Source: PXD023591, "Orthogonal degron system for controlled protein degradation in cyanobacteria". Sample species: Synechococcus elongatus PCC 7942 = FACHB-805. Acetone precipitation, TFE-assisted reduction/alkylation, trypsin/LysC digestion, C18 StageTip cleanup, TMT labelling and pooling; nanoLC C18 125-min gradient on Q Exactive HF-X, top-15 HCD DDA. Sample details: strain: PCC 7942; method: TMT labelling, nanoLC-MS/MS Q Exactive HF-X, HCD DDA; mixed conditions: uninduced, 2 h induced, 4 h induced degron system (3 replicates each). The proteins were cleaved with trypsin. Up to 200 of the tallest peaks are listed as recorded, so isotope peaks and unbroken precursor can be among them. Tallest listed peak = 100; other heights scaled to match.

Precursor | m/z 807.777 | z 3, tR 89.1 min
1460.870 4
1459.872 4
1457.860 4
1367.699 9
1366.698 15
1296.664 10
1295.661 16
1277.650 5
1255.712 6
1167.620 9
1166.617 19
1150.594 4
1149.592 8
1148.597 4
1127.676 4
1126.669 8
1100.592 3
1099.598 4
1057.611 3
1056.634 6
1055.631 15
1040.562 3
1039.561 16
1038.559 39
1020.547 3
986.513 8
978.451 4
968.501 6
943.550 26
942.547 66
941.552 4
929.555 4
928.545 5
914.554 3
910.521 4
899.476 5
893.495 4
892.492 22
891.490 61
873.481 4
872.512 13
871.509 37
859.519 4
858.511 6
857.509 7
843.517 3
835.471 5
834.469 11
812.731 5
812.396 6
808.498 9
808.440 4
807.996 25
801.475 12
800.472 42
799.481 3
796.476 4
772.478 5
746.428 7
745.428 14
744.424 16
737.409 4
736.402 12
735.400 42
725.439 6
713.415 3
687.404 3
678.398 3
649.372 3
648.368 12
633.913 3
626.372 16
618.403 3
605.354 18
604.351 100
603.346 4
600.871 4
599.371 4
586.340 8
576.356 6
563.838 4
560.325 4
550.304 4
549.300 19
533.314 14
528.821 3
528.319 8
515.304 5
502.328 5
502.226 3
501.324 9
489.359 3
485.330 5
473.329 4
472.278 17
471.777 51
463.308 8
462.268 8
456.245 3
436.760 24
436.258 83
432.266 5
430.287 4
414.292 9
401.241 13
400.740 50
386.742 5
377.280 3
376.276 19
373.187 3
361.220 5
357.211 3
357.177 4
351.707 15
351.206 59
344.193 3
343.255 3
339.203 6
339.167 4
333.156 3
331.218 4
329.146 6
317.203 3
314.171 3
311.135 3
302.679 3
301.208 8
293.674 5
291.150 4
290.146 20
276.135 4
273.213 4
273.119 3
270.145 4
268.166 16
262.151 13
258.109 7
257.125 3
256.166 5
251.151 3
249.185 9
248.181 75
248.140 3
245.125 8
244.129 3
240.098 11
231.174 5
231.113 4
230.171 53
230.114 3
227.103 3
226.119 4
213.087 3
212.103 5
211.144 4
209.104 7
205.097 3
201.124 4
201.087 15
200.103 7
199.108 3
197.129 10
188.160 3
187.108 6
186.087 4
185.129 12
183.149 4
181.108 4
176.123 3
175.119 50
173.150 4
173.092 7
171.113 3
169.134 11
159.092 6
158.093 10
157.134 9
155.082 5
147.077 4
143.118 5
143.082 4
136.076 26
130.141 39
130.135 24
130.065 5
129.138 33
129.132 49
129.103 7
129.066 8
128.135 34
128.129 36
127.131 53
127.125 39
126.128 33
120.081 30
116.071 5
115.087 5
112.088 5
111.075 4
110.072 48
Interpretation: (tmt)-TTTAPVAALAEQFGVSVSTVSR
How sure: almost certain
Also possible: none in contention
Share of listed intensity explained: 61%; Bonds covered: 20 of 21; Precursor neutral mass: 2420.309 Da
Peak assignments: y1 at 175.119 | y2 at 262.151 | y3 at 361.220 | y4 at 462.268 | y5 at 549.300 | y6 at 648.368 | y7 at 735.400 | y8 at 834.469 | y9 at 891.490 | y10 at 1038.559 | y11 at 1166.617 | y12 at 1295.661 | y13 at 1366.698 | b1 at 331.218 | b2 at 432.266 | b3 at 533.314 | b4 at 604.351 | b6 at 800.472 | b7 at 871.509 | b8 at 942.547 | b9 at 1055.631 | b10 at 1126.669 | b11 at 1255.712 | y1-NH3 at 158.093 | y2-NH3 at 245.125 | y3-NH3 at 344.193 | y9-H2O at 873.481 | y10-H2O at 1020.547 | y11-H2O at 1148.597 | y11-NH3 at 1149.592 | y12-H2O at 1277.650 | b3-H2O at 515.304 | b4-H2O at 586.340 | a4 at 576.356 | a6 at 772.478 | a7 at 843.517 | a8 at 914.554 | internal AA-CO at 115.087 | internal AA at 143.082 | internal VA-CO at 143.118 | internal TA-H2O at 155.082 | internal AL-CO at 157.134 | internal PV-CO at 169.134 | internal VA at 171.113 | internal TA at 173.092 | internal AL at 185.129 | internal VS at 187.108 | internal PV at 197.129 | internal AE at 201.087 | internal TV at 201.124 | internal FG at 205.097 | internal GVS-H2O at 226.119 | internal EQ-CO at 230.114 | internal EQ-H2O at 240.098 | internal GVS at 244.129 | internal QF-CO at 248.140 | internal AAL at 256.166 | internal EQ at 258.109 | internal APV at 268.166 | internal TAP at 270.145 | internal QF at 276.135 | internal AEQ-H2O at 311.135 | internal LAE at 314.171 | internal AEQ at 329.146 | internal QFG at 333.156 | internal APVA at 339.203 | imm. R-NH3 at 112.088 | imm. F at 120.081 | whole tag at 230.171 | tag reporter at 126.128 | tag reporter at 127.125 | tag reporter at 127.131 | tag reporter at 128.129 | tag reporter at 128.135 | tag reporter at 129.132 | tag reporter at 129.138 | tag reporter at 130.135 | tag reporter at 130.141 | y1 13C at 176.123 | whole tag 13C at 231.174 | y5 13C at 550.304 | b4 13C at 605.354 | y6 13C at 649.372 | y7 13C at 736.402 | y7 13C2 at 737.409 | b6 13C at 801.475 | y8 13C at 835.471 | b7 13C at 872.512 | y9 13C at 892.492 | y9 13C2 at 893.495 | b8 13C at 943.550 | y10 13C at 1039.561 | y10 13C2 at 1040.562 | b9 13C at 1056.634 | b10 13C at 1127.676 | y11-NH3 13C at 1150.594 | y11 13C at 1167.620 | y12 13C at 1296.664 | y13 13C at 1367.699